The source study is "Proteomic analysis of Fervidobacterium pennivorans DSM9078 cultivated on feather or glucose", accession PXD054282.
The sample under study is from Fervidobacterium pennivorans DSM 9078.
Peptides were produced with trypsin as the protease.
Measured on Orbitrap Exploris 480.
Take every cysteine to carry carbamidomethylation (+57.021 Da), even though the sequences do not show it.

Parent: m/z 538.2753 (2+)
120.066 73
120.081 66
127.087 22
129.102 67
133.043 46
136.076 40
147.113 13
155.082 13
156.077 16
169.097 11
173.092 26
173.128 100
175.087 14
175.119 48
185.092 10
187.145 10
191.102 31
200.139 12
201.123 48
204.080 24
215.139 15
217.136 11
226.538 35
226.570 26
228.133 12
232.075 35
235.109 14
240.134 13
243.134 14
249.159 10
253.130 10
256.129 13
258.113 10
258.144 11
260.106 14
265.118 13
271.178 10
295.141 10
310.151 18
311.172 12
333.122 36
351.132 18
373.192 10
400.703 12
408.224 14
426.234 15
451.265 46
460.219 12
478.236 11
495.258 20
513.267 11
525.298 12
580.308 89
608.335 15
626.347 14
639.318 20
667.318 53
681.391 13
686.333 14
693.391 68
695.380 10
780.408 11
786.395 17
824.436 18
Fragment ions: [(120.066, "y1"), (191.102, "y2"), (351.132, "y3"), (201.123, "b2"), (258.144, "b3"), (513.267, "b6"), (626.347, "b7"), (173.092, "y2-H2O"), (333.122, "y3-H2O"), (240.134, "b3-H2O"), (495.258, "b6-H2O"), (608.335, "b7-H2O"), (173.128, "a2"), (256.129, "int(PSA)"), (373.192, "int(LVC)"), (133.043, "C(cam) immonium")]
Top hit: SLGPSALVCAT (near certain)
Share of listed intensity explained: 31% | Backbone bonds with an ion: 7 of 10 | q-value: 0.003 | Termini: one end was not made by the enzyme | Order not shown by the fragments: S1-L2, P4-A6